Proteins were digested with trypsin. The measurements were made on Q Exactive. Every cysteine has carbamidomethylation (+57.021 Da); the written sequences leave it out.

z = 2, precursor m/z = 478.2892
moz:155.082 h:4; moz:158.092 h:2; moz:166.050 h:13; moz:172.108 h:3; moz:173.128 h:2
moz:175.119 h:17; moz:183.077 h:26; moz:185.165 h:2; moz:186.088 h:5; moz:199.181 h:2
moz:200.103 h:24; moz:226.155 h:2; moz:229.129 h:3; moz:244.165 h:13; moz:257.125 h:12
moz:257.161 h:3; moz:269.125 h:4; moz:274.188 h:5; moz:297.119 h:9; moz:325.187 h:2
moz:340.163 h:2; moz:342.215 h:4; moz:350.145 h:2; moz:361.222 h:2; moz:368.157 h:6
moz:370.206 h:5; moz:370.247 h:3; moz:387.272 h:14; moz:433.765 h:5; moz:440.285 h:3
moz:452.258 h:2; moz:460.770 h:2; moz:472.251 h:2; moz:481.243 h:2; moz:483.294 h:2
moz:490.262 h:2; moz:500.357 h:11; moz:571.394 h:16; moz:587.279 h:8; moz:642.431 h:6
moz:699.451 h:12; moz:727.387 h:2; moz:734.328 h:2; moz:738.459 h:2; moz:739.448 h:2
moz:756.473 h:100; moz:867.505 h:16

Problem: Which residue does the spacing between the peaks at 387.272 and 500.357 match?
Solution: Gap: 113.085 | Match: leucine or isoleucine (L/I) | Residue mass: 113.084

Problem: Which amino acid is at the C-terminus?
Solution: That is arginine (R).

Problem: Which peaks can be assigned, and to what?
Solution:
175.119  y1
274.188  y2
387.272  y3
500.357  y4
571.394  y5
642.431  y6
699.451  y7
756.473  y8
200.103  b2
257.125  b3
158.092  y1-NH3
257.161  y2-NH3
370.247  y3-NH3
739.448  y8-NH3
867.505  y9-NH3
183.077  b2-NH3
297.119  b4-NH3
368.157  b5-NH3
172.108  a2
229.129  a3
186.088  internal-QG

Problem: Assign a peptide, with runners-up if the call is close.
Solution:
- AQGGAAILVR | 99%

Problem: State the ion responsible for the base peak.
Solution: Assignment for m/z 756.473: y8, i.e. the last 8 residues (GGAAILVR), charge 1+.

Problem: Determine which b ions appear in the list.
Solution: b2 and b3.

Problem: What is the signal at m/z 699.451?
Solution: The peak at m/z 699.451 is assigned to y7, which represents the last 7 residues (GAAILVR), charge 1+.

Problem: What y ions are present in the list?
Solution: y1, y2, y3, y4, y5, y6, y7 and y8.